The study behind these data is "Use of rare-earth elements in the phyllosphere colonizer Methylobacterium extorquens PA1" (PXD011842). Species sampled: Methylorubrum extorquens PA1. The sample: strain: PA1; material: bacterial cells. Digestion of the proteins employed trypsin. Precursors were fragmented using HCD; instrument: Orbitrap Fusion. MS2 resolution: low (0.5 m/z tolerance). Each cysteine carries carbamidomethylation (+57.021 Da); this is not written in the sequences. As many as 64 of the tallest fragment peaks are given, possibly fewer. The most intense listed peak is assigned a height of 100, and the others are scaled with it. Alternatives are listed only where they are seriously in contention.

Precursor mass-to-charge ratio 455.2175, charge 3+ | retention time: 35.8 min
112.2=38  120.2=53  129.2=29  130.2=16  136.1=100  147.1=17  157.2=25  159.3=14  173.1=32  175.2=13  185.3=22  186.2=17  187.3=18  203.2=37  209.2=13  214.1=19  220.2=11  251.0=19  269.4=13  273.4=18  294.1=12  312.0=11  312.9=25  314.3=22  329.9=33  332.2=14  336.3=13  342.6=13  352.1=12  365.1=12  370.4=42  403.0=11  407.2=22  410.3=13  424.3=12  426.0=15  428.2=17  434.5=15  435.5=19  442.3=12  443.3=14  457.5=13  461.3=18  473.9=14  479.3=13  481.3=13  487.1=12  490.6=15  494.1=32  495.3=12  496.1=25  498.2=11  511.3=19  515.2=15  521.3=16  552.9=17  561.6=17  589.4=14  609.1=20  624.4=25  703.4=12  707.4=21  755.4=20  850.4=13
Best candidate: FM(ox)NSIMYEGKK 75%; or FMNSIM(ox)YEGKK 20%
Organism: Methylorubrum extorquens
What each peak is (best match): 120.2 is Imm-F, 136.1 is Imm-Y, 147.1 is y1, 312.9 is y5^2, 332.2 is y3, 370.4 is b6^2, 443.3 is b7-18^2 or y4-18, 461.3 is y4, 496.1 is b4, 624.4 is y5, 755.4 is y6